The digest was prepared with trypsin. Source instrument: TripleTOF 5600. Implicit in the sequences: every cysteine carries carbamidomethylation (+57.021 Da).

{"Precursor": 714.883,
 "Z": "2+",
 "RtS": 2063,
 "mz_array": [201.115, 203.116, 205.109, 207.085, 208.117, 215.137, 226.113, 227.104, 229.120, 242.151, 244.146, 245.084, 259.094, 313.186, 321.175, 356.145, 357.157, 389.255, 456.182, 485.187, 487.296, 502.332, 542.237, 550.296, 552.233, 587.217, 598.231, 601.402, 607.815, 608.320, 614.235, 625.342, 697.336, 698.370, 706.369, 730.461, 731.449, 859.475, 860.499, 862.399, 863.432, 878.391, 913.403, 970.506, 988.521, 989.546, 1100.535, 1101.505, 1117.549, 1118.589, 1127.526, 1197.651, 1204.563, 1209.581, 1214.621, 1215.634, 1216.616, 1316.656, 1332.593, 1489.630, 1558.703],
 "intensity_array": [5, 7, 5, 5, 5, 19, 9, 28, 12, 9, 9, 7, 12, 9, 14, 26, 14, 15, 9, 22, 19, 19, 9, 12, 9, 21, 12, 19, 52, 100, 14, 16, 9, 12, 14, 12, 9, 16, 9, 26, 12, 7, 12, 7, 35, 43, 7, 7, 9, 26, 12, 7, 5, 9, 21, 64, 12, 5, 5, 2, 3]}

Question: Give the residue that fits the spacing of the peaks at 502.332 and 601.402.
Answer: Measured gap 99.070 versus residue mass 99.068: a match to valine (V).

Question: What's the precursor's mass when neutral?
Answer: (m/z − 1.00728) × 2 = 1427.751 Da.

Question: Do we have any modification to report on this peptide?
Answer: None to report.

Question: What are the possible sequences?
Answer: LTPEEEEVINKK, confident

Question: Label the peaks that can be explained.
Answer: 389.255 (y3); 502.332 (y4); 601.402 (y5); 859.475 (y7); 988.521 (y8); 1214.621 (y10); 607.815 (y10^2); 215.137 (b2); 970.506 (y8-H2O); 1100.535 (y9-NH3); 706.369 (precursor-NH3^2); 356.145 (PEE internal); 485.187 (PEEE internal)

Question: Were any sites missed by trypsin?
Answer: 1 altogether: after K11.

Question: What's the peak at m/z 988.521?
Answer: Peak m/z 988.521 -> y8: the last 8 residues (EEEVINKK), charge 1+.